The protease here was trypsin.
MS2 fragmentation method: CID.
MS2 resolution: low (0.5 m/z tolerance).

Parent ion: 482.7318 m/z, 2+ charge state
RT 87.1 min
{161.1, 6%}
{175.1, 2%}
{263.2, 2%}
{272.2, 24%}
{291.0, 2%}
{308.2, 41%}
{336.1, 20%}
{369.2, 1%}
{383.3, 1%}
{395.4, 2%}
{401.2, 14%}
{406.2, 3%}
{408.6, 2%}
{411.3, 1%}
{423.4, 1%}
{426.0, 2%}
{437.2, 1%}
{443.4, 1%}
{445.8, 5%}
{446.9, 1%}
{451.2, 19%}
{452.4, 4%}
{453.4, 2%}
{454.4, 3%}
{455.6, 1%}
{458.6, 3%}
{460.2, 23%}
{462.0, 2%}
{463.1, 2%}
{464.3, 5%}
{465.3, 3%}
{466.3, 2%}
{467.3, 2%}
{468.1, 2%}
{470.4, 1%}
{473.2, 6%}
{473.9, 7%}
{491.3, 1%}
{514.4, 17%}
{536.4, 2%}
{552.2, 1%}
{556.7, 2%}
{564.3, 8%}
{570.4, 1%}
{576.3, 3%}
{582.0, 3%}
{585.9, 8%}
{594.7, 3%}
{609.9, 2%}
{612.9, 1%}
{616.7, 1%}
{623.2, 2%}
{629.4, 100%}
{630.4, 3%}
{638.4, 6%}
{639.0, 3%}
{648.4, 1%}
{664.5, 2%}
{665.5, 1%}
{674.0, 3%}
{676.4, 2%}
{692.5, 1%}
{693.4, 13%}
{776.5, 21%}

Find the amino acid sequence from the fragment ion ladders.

Precursor m/z 482.7318 at 2+ works out to 963.449 Da neutral mass.

We read the y series from the C-terminus, starting from water plus a proton (19.018):
y2 272.2: +253.2 = a gap that may be P + R (this step gives no order)
y3 401.2: +129.0 = E
y4 514.4: +113.2 = L/I
y5 629.4: +115.0 = D
y6 776.5: +147.1 = F
Remainder from the last y ion to MH+: 188.0 = M with the terminal +57.02

b ladder from the N-terminus, baseline proton = 1.007:
b 336.1: +335.1 = a gap that this step does not resolve
b 451.2: +115.1 = D
b 564.3: +113.1 = L/I
b 693.4: +129.1 = E
MH+ less water exceeds the last b ion by 253.0, corresponding to a gap that may be P + R (this step gives no order)

Result: [+57.0215]-MFDLE{253.2}, incomplete where a mass is shown. Read L as L or I.

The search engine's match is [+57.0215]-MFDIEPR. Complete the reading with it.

- PR: calculated 253.154, observed 253.2
The peptide's calculated mass is 963.448 Da.

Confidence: 85%
Explained peaks:
* 161.1 = a1
* 272.2 = y2
* 308.2 = a2
* 336.1 = b2
* 401.2 = y3
* 451.2 = b3
* 452.4 = b3 13C
* 473.9 = parent-H2O++
* 514.4 = y4
* 564.3 = b4
* 629.4 = y5
* 630.4 = y5 13C
* 693.4 = b5
* 776.5 = y6